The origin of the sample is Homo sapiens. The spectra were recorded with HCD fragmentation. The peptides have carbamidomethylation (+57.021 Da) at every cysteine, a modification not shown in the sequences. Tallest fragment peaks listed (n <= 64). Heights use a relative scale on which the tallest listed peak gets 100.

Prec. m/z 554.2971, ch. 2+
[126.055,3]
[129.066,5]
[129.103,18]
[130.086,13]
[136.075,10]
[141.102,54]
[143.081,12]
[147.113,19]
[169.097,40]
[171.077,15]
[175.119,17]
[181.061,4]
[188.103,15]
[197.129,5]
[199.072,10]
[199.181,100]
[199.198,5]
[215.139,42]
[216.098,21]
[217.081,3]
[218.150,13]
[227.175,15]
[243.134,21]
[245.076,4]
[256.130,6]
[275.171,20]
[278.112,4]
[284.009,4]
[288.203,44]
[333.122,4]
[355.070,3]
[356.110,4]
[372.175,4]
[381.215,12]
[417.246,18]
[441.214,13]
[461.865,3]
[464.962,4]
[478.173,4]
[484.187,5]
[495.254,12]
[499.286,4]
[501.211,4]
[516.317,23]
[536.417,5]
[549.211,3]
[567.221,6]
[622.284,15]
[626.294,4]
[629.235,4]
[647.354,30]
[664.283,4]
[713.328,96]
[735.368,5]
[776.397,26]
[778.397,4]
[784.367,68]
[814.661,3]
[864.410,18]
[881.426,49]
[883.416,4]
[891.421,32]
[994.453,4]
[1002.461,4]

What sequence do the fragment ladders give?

The neutral mass is 1106.580 Da for the 2+ precursor at m/z 554.2971.

Reading the y ions from the C-terminus, with water plus a proton (19.018) as the start:
y1 147.113: +128.095 = K
y2 218.150: +71.037 = A
y3 381.215: +163.065 = Y
y4 495.254: +114.039 = N
y5 626.294: +131.040 = M
y6 713.328: +87.034 = S
y7 784.367: +71.039 = A
y8 881.426: +97.059 = P
Remaining mass between the last y ion and MH+: 226.16 = tentatively L/I + L/I

The steps fix <226.16>PASMNYAK, where a mass stands for residues that they leave open.

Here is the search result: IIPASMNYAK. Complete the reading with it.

Gap 226.16 -> II (226.168)
Calculated mass 1106.579 Da; observed 1106.580 Da.

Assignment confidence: high
Assignments: 199.181 = a2; 713.328 = y6; 784.367 = y7; 141.102 = internal-PA-CO; 881.426 = y8; 169.097 = internal-PA; 147.113 = y1; 129.103 = y1-H2O; 227.175 = b2; 441.214 = y8²⁺; 218.150 = y2; 130.086 = y1-NH3; 381.215 = y3; 495.254 = y4; 136.075 = imm. Y; 256.130 = internal-PAS; 501.211 = internal-PASMN; 278.112 = internal-NY; 626.294 = y5; 333.122 = internal-SMN